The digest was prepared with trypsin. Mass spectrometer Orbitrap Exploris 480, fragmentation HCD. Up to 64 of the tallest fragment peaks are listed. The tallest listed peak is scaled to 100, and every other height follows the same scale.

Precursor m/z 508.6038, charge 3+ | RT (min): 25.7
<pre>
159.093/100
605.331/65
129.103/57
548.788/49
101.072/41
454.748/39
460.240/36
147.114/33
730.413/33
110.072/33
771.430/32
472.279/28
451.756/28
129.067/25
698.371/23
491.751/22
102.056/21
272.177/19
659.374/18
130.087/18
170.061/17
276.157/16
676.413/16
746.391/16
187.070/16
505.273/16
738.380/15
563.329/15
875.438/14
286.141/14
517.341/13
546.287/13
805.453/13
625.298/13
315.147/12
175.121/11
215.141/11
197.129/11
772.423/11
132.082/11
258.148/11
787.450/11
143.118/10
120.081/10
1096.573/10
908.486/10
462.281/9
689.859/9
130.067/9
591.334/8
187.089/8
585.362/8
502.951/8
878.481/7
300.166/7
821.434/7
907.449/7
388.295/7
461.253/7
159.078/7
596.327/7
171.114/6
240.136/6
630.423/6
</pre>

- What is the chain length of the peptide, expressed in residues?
  Number of residues: 14.

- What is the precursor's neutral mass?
  Neutral mass: 1522.790 Da; formula: (m/z − 1.00728) × 3.

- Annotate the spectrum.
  {"y1+ +K": 147.11, "y2+ +E": 276.16, "y4+ +PV": 472.28, "y5+ +L": 585.36, "y7+ +GE": 771.43, "y8+ +H": 908.49, "y8++": 454.75, "y9++ +T": 505.27, "y10+ +S": 1096.57, "y10++": 548.79, "y11++ +L": 605.33, "y12++ +W": 698.37, "b2+ +GA": 129.07, "b3+ +W": 315.15, "y1-H2O+": 129.10, "y1-NH3+": 130.09, "y2-H2O+": 258.15, "y2-NH3++": 130.07, "y11-H2O++": 596.33, "y12-NH3++": 689.86, "a2+": 101.07, "int. PV": 197.13, "imm E": 102.06, "imm H": 110.07, "imm W": 159.09}

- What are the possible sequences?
  GAWLSTHGELPVEK (confident, 99%)

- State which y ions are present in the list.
  y1, y2, y4, y5, y7, y8, y9, y10, y11 and y12.

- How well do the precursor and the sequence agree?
  m/z calculated: 508.5999. Resulting error: +7.6 ppm.